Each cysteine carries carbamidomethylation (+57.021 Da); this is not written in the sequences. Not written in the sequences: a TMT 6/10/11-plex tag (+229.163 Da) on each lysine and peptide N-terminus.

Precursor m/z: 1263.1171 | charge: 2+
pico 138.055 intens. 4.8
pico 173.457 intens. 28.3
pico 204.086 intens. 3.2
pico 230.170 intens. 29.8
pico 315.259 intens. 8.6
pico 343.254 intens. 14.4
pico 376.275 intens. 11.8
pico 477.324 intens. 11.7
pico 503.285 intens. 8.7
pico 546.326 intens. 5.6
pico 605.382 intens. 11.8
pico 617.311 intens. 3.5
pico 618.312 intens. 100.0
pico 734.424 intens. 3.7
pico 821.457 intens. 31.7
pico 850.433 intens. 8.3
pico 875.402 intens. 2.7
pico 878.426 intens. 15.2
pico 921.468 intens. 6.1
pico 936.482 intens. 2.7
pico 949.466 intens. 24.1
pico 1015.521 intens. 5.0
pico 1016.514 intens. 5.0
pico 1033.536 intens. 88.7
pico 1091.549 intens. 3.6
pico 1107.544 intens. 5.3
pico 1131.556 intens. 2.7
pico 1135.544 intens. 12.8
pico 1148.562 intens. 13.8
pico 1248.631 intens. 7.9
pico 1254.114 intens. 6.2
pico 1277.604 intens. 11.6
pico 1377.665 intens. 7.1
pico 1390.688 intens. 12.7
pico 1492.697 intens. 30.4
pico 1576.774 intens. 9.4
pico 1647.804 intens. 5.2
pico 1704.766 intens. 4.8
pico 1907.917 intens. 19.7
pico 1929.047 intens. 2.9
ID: ICDPYAWLEDPDSEQTK
Probability: 0.99
Chemical formula: C106[13C]8H171N23[15N]2O37S; Observed mass: 2524.220 Da; Order not fixed by the main ion series: P4-Y5
Annotation: 230.17 tag ion | 315.26 a1 | 343.25 b1 | 376.28 y1 | 477.32 y2 | 503.29 b2 | 605.38 y3 | 618.31 b3 | 734.42 y4 | 821.46 y5 | 850.43 a5 | 878.43 b5 | 921.47 a6 | 936.48 y6 | 949.47 b6 | 1015.52 y7-H2O | 1016.51 y7-NH3 | 1033.54 y7 | 1107.54 a7 | 1135.54 b7 | 1148.56 y8 | 1248.63 b8 | 1254.11 prec-H2O++ | 1277.60 y9 | 1377.67 b9 | 1390.69 y10 | 1492.70 b10 | 1576.77 y11 | 1647.80 y12 | 1704.77 b12 | 1907.92 y14

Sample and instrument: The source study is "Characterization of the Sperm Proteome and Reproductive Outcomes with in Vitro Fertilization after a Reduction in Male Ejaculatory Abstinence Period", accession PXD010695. This one is from Homo sapiens. The sample was digested using trypsin. Acquisition details: instrument Orbitrap Fusion, fragmentation HCD.